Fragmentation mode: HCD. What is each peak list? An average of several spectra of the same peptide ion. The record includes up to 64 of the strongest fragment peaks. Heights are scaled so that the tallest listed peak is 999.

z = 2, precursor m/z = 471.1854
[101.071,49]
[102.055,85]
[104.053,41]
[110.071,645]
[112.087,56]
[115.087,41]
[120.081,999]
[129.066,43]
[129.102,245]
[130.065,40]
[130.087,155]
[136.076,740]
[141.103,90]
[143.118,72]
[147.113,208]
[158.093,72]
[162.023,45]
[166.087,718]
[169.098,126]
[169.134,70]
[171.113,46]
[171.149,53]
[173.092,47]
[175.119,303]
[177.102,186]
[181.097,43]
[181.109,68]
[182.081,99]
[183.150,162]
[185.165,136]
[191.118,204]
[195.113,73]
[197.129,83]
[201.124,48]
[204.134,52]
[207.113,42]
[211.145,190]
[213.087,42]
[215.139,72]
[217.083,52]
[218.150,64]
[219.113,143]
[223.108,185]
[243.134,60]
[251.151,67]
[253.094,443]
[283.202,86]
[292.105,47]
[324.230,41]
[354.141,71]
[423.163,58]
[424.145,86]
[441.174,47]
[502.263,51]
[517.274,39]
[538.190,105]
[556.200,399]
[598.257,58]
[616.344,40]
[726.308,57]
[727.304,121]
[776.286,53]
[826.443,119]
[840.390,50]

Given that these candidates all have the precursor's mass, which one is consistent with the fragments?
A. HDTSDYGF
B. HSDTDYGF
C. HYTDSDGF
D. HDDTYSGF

Pick A, HDTSDYGF. Count of matched b and y ions: 7 for A, 5 for B, 3 for C and 4 for D.

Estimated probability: 0.99
Peak assignments: 110.071 H immonium | 120.081 F immonium | 136.076 Y immonium | 166.087 y(1) | 217.083 internal-DT | 223.108 y(2) | 253.094 b(2) | 354.141 b(3) | 423.163 b(4)-H2O | 441.174 b(4) | 538.190 b(5)-H2O | 556.200 b(5) | 776.286 b(7)